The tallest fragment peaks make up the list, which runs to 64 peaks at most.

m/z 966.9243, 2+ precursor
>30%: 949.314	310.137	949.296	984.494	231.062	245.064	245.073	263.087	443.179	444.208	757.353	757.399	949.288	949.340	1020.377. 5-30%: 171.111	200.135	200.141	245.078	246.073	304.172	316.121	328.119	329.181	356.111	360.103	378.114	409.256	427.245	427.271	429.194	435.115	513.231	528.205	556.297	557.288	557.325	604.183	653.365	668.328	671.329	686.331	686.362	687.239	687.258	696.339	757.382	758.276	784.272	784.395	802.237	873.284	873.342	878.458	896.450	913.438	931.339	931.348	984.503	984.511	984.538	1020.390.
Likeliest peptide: NIKAEDLEAPTEDEDDE [highly likely, 90%]
Modifications: none
Calculated monoisotopic mass: 1931.8120 Da
Explained intensity: 19%
Cleavages seen: 6 of 16
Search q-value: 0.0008
Protein: Uncharacterized protein (CHLRE_12g496700v5, A8JGN2)
Residues whose order the peaks leave open: N1-A4, E5-D6, L7-E8, P10-E14, D16-E17
Assigned peaks: 200.141 is a2, 245.078 is y2-H2O, 263.087 is y2, 360.103 is y3-H2O, 378.114 is y3, 409.256 is b4-H2O, 427.271 is b4, 604.183 is y5-H2O, 671.329 is b6, 896.450 is b8-NH3, 949.340 is y8, 984.503 is b9, 1020.377 is y9

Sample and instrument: Sample origin: Chlamydomonas reinhardtii. The peptides come from proteins digested with trypsin. What were the spectra measured on? TripleTOF 5600.